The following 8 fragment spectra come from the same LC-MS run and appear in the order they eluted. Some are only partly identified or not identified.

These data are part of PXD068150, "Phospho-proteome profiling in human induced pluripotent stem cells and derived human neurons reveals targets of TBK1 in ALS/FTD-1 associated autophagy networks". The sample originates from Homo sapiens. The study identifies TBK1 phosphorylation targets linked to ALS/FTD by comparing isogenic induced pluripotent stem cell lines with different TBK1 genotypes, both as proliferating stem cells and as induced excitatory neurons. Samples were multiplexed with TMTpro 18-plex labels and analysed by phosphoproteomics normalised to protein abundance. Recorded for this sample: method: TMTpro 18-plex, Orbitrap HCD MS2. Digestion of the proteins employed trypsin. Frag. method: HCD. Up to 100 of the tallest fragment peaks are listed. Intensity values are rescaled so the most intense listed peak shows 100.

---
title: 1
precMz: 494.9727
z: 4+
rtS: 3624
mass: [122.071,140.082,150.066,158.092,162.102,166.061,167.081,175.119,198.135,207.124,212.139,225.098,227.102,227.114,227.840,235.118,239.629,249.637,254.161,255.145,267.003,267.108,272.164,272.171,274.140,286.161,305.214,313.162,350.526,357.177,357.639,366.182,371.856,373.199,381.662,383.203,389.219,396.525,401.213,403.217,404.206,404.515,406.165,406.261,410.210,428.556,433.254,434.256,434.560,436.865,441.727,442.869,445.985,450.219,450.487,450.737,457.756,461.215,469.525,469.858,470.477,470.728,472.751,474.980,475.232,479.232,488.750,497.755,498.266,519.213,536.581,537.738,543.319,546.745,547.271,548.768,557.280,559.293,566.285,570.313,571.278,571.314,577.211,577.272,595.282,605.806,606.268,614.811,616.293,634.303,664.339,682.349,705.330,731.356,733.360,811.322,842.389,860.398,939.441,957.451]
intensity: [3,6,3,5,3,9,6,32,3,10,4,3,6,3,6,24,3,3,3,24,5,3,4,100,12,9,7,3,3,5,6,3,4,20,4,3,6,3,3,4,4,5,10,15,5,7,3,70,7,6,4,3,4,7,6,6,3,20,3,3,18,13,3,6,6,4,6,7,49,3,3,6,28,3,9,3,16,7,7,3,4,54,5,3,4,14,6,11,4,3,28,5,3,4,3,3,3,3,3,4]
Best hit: [TMTpro]-EHPHSRS[Phospho]PS[Phospho]PEPR [leaning] / [TMTpro]-EHPHS[Phospho]RSPS[Phospho]PEPR [doubtful]
Localization is not certain.
Protein's organism: Homo sapiens
Identified fragments under the best match:
y(1)-NH3+ 158.09
y(1)+ 175.12
internal HP-CO 207.12
internal HS 225.10
internal PE 227.10
internal HP 235.12
y(4)++ 249.64
y(2)-H2O+ 254.16
y(2)-NH3+ 255.15
y(2)+ 272.17
b(2)++ 286.16
tag ion 305.21
y(6)++ 381.66
y(3)-H2O+ 383.20
y(3)+ 401.21
b(4)++ 403.22
a(1)+ 406.26
b(1)+ 434.26
y(11)+++ 469.53
y(11)+++ M+1 469.86
p-H3PO4++++ 470.48
p-H3PO4++++ M+1 470.73
y(4)+ 498.27
y(9)-H3PO4++ 537.74
a(2)+ 543.32
b(7)-H3PO4++ 559.29
b(2)+ 571.31
y(10)-H3PO4++ 606.27
y(6)-H3PO4+ 664.34

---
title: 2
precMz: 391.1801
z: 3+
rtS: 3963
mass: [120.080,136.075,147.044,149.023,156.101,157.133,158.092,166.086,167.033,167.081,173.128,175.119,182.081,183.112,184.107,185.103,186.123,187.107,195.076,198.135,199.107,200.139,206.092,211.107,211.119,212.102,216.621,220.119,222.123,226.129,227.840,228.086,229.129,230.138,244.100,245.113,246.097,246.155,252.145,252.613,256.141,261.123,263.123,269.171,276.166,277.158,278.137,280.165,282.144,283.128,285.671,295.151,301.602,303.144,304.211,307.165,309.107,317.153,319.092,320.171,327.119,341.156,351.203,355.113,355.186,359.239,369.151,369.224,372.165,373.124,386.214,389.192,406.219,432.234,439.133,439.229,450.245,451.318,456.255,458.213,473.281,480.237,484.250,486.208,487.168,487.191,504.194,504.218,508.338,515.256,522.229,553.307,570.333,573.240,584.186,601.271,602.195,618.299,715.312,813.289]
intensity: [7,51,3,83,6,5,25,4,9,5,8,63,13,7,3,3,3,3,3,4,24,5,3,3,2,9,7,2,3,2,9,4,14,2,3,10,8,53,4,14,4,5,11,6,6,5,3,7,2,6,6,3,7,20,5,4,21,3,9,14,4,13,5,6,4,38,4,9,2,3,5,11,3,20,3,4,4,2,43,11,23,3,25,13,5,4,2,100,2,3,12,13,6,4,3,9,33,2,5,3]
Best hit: [Acetyl]-GS[Phospho]HPTPGLQR [leaning] / [Acetyl]-GSHPT[Phospho]PGLQR [doubtful]
Localization is not certain.
Protein's organism: Homo sapiens
Identified fragments under the best match:
y(1)-NH3+ 158.09
y(1)+ 175.12
b(5)-H3PO4++ 252.61
y(5)-NH3++ 277.16
y(5)++ 285.67
b(5)++ 301.60
y(4)-NH3+ 456.26
y(4)+ 473.28
b(5)-H3PO4+ 504.22
y(5)-NH3+ 553.31
y(5)+ 570.33
b(5)-H2O+ 584.19
b(6)-H3PO4+ 601.27
b(5)+ 602.20

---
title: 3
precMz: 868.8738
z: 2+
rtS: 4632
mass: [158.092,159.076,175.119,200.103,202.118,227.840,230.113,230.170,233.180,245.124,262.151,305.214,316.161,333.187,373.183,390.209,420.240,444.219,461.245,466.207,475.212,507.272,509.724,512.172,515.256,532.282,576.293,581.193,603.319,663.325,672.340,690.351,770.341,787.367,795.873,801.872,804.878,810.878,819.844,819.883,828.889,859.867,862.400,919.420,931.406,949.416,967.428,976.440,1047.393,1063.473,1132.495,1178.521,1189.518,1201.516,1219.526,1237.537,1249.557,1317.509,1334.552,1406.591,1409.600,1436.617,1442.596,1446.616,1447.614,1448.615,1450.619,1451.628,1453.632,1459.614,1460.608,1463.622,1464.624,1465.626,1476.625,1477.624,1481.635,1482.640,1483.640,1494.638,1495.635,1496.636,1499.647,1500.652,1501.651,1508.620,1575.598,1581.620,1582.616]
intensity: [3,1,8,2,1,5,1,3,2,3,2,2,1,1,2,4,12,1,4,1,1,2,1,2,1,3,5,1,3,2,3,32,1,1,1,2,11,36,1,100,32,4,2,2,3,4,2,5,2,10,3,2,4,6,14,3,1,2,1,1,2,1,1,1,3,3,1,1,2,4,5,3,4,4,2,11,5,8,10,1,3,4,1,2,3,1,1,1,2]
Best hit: [TMTpro]-DSS[Phospho]SGGGDSAAAGASR [confident]
Share of listed intensity explained: 54%; Protein's organism: Homo sapiens; Stretches of unproven order: G7-D8
Identified fragments:
y(1)-NH3+ 158.09
internal SA 159.08
y(1)+ 175.12
internal AAG 200.10
internal SAA 230.11
y(2)-NH3+ 245.12
y(2)+ 262.15
tag ion 305.21
y(3)-NH3+ 316.16
y(3)+ 333.19
y(4)-NH3+ 373.18
y(4)+ 390.21
b(1)+ 420.24
y(5)-NH3+ 444.22
y(5)+ 461.25
b(2)+ 507.27
y(6)-NH3+ 515.26
y(6)+ 532.28
b(3)-H3PO4+ 576.29
y(7)+ 603.32
b(4)-H3PO4+ 663.33
y(8)-H2O+ 672.34
y(8)+ 690.35
y(9)-H2O+ 787.37
p-H3PO4++ 819.88
p-H2O++ 859.87
y(10)+ 862.40
y(11)+ 919.42
b(8)-H3PO4+ 949.42
y(12)+ 976.44
b(8)+ 1047.39
y(13)+ 1063.47
y(14)-H3PO4+ 1132.50
b(11)-H3PO4+ 1178.52
y(15)-H3PO4+ 1219.53
b(12)-H3PO4+ 1249.56
y(15)+ 1317.51

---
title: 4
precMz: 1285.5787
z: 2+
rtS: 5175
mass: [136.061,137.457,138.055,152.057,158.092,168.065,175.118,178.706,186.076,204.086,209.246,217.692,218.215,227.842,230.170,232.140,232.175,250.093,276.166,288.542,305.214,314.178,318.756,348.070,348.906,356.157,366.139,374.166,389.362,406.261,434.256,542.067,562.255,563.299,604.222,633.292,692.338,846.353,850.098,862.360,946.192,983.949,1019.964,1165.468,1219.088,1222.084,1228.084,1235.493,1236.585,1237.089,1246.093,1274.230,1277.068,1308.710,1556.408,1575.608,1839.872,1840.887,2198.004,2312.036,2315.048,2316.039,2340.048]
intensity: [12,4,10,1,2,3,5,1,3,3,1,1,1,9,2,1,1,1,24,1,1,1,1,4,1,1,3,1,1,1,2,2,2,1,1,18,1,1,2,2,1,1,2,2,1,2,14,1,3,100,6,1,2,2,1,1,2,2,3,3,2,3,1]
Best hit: [TMTpro]-EEENK[TMTpro]S[Phospho]SSEGGDAGNDTR [fairly confident]
Share of listed intensity explained: 25%; Protein's organism: Homo sapiens; Stretches of unproven order: N4-S6, S7-E9, G10-D12, G14-D16
Identified fragments:
y(1)-NH3+ 158.09
y(1)+ 175.12
y(2)+ 276.17
tag ion 305.21
y(3)-NH3+ 374.17
a(1)+ 406.26
b(1)+ 434.26
y(5)+ 562.26
b(2)+ 563.30
y(6)+ 633.29
b(3)+ 692.34
y(9)+ 862.36
y(17)-H3PO4++ 1019.96
y(12)+ 1165.47
p-H3PO4++ 1236.59
p-NH3++ 1277.07
b(12)-H3PO4+ 1839.87
b(12)-H3PO4+ M+1 1840.89

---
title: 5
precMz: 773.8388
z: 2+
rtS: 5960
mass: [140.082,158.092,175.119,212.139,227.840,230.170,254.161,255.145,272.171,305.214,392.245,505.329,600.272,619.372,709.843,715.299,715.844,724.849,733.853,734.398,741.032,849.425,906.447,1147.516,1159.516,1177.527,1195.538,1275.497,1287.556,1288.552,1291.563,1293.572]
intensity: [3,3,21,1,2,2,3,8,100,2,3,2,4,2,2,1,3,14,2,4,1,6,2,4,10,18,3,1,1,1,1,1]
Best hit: [TMTpro]-SLNDDGSS[Phospho]DPR [tentative] / [TMTpro]-SLNDDGS[Phospho]SDPR [tentative]
Localization is not certain.
Protein's organism: Homo sapiens
Identified fragments under the best match:
y(1)-NH3+ 158.09
y(1)+ 175.12
y(2)-H2O+ 254.16
y(2)-NH3+ 255.15
y(2)+ 272.17
tag ion 305.21
b(1)+ 392.25
b(2)+ 505.33
y(6)-H3PO4+ 600.27
b(3)+ 619.37
y(7)-H3PO4+ 715.30
p-H3PO4++ 724.85
b(4)+ 734.40
b(5)+ 849.43
b(6)+ 906.45
b(9)-H3PO4+ 1177.53
b(9)+ 1275.50

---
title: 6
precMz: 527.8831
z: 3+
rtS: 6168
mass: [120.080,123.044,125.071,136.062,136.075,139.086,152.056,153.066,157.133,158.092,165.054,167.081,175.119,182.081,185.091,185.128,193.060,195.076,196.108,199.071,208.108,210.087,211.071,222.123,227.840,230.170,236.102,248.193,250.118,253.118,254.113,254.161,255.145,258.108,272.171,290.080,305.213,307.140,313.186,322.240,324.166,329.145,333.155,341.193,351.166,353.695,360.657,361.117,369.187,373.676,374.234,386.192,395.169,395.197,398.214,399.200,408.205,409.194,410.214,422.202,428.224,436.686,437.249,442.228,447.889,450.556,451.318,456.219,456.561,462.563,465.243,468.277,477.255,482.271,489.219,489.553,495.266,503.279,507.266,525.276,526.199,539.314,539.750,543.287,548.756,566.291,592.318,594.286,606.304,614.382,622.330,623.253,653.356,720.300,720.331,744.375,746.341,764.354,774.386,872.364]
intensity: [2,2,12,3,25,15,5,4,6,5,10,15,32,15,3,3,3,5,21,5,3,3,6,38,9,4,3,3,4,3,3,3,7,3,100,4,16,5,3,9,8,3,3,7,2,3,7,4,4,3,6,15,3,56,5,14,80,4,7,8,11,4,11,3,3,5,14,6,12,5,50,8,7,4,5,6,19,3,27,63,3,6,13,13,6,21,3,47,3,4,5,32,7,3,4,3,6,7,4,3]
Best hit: [TMTpro]-C[Carbamidomethyl]ETS[Phospho]PPSS[Phospho]PR [fairly confident]
Share of listed intensity explained: 39%; Stretches of unproven order: T3-S4, S7-S8
Identified fragments:
y(1)-NH3+ 158.09
y(1)+ 175.12
y(2)-H2O+ 254.16
y(2)-NH3+ 255.15
y(2)+ 272.17
tag ion 305.21
y(3)-H3PO4+ 341.19
y(6)++ 360.66
y(7)-H3PO4++ 395.17
y(4)-H3PO4+ 428.22
a(1)+ 437.25
b(1)+ 465.24
y(5)-H3PO4+ 525.28
y(4)+ 526.20
a(2)+ 566.29
b(2)+ 594.29
y(6)-H3PO4+ 622.33
y(5)+ 623.25
y(6)+ 720.30
b(4)-H3PO4+ 764.35

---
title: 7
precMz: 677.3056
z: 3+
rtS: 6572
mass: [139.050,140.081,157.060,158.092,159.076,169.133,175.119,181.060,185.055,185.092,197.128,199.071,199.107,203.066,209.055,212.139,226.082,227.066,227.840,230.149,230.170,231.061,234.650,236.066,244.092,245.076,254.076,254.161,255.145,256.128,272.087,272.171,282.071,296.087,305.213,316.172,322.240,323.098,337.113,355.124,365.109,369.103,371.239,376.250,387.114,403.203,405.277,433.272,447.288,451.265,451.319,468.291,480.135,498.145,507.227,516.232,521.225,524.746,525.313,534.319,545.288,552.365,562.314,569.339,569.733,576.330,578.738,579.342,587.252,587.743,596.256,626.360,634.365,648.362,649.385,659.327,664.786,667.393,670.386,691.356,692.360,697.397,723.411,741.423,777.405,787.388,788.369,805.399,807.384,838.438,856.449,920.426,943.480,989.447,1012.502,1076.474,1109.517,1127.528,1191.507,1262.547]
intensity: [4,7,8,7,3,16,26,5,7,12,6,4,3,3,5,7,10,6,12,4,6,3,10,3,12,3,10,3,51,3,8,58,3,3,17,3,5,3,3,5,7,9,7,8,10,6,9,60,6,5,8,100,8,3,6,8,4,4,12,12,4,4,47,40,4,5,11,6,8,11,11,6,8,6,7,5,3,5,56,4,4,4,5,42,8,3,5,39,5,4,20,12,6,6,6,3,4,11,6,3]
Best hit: [TMTpro]-QENEDS[Phospho]SDATTPVPR [fairly confident]
Share of listed intensity explained: 69%; Protein's organism: Homo sapiens; Stretches of unproven order: N3-E4
Identified fragments:
y(1)-NH3+ 158.09
internal PV-CO 169.13
y(1)+ 175.12
internal SD-H2O 185.06
internal PV 197.13
internal TP 199.11
internal SD 203.07
internal EN-H2O 226.08
internal ED-H2O 227.07
y(4)++ 234.65
internal EN 244.09
internal ED 245.08
y(2)-H2O+ 254.16
y(2)-NH3+ 255.15
y(2)+ 272.17
tag ion 305.21
y(3)+ 371.24
a(1)+ 405.28
b(1)+ 433.27
y(4)-NH3+ 451.27
y(4)+ 468.29
a(2)+ 534.32
b(2)-NH3+ 545.29
b(2)+ 562.31
y(5)+ 569.34
a(3)+ 648.36
b(3)-NH3+ 659.33
y(6)+ 670.39
y(7)-H2O+ 723.41
y(7)+ 741.42
a(4)+ 777.41
b(4)-H2O+ 787.39
b(4)-NH3+ 788.37
b(4)+ 805.40
y(8)-H2O+ 838.44
y(8)+ 856.45
b(5)+ 920.43
y(9)+ 943.48
b(6)-H3PO4+ 989.45
y(10)-H3PO4+ 1012.50
b(7)-H3PO4+ 1076.47
y(11)-H3PO4+ 1127.53
b(8)-H3PO4+ 1191.51
b(9)-H3PO4+ 1262.55

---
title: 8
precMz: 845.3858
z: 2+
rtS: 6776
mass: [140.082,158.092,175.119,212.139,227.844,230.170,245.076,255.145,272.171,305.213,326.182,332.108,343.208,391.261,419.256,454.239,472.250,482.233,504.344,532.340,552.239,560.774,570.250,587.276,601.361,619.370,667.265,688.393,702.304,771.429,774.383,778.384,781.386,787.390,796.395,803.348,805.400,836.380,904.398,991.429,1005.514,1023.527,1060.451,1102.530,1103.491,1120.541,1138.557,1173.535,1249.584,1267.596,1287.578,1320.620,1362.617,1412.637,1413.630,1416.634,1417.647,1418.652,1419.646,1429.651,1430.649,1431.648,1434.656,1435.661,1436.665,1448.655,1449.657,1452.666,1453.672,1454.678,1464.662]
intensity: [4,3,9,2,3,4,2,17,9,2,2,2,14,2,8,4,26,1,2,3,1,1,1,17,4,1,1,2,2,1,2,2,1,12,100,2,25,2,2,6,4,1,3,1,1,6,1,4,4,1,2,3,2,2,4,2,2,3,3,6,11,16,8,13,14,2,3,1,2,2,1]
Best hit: [TMTpro]-NLS[Phospho]STTDDEAPR [fairly confident] / [TMTpro]-NLSS[Phospho]TTDDEAPR [doubtful]
Localization is not certain.
Share of listed intensity explained: 62%; Protein's organism: Homo sapiens; Stretches of unproven order: none
Identified fragments under the best match:
y(1)-NH3+ 158.09
y(1)+ 175.12
internal DE 245.08
y(2)-NH3+ 255.15
y(2)+ 272.17
tag ion 305.21
y(3)-NH3+ 326.18
internal TDD 332.11
y(3)+ 343.21
a(1)+ 391.26
b(1)+ 419.26
y(4)-H2O+ 454.24
y(4)+ 472.25
a(2)+ 504.34
b(2)+ 532.34
y(5)-NH3+ 570.25
y(5)+ 587.28
b(3)-H3PO4+ 601.36
b(4)-H3PO4+ 688.39
y(6)+ 702.30
p-H3PO4++ 796.40
y(7)+ 803.35
p-H2O++ 836.38
y(8)+ 904.40
y(9)+ 991.43
b(7)-H3PO4+ 1005.51
y(10)-H3PO4+ 1060.45
b(7)+ 1103.49
b(8)-H3PO4+ 1120.54
y(11)-H3PO4+ 1173.54
b(9)-H3PO4+ 1249.58
b(10)-H3PO4+ 1320.62